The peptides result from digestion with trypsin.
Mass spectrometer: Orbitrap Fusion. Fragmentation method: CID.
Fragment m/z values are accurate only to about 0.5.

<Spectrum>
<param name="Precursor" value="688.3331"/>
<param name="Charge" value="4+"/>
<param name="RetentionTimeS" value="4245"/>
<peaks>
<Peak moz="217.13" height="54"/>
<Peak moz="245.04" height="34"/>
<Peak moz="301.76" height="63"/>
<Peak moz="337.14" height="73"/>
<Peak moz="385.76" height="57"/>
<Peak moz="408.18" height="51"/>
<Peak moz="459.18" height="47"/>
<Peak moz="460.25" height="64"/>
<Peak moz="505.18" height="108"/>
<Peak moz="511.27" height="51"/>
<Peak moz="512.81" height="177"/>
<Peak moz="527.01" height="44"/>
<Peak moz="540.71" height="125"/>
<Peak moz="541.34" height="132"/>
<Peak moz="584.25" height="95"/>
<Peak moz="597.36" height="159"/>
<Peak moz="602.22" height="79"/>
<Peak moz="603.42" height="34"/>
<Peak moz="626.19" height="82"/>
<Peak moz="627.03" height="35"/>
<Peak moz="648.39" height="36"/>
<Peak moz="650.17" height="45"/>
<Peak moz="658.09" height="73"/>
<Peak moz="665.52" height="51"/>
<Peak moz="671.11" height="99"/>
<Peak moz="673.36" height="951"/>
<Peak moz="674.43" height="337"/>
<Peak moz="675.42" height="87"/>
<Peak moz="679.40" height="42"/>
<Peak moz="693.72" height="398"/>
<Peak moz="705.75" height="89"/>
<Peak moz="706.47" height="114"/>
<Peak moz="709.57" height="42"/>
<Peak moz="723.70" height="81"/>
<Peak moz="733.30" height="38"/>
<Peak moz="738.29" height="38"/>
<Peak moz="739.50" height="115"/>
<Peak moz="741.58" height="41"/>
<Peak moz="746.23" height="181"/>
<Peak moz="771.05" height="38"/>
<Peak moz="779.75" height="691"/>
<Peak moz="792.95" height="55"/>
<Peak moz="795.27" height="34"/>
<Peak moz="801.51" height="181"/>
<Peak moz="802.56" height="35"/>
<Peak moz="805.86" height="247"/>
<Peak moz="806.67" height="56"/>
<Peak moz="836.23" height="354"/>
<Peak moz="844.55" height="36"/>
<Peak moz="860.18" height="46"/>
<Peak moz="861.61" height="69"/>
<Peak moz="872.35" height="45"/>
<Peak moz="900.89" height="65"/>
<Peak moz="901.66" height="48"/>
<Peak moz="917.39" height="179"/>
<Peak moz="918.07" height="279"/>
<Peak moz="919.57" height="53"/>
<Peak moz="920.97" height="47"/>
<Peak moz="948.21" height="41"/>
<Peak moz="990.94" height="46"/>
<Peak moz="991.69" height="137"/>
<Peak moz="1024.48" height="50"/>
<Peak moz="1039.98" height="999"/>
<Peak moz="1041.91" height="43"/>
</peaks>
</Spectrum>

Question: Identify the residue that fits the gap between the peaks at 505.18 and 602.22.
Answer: The difference is 97.04, which corresponds to proline (P), residue mass 97.05.

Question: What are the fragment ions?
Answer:
  511.27 y4
  626.19 y5 +D
  739.50 y6 +L
  648.39 y11++
  705.75 y12++ +D
  779.75 y13++ +F
  836.23 y14++ +L
  990.94 y16++ +FY
  1039.98 y17++ +P
  693.72 y17+++
  505.18 b2 +[TMT6plex]-C[Carbamidomethyl]D
  602.22 b3 +P
  673.36 b4 +A
  540.71 b7++ +PFY
  597.36 b8++ +L
  792.95 b11++ +FDE
  584.25 b3-H2O or y10++
  917.39 b6 or y15++
  603.42 b3 isotope
  627.03 y5 isotope
  674.43 b4 isotope

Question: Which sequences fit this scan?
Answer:
- [TMT6plex]-C[Carbamidomethyl]DPAPFYLFDEIDQALDAQHR [almost certain]

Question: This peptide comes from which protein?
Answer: Structural maintenance of chromosomes protein 3 (SMC3, Q9UQE7), residues 1134 to 1154.

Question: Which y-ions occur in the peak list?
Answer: y4, y5, y6, y11, y12, y13, y14, y16 and y17.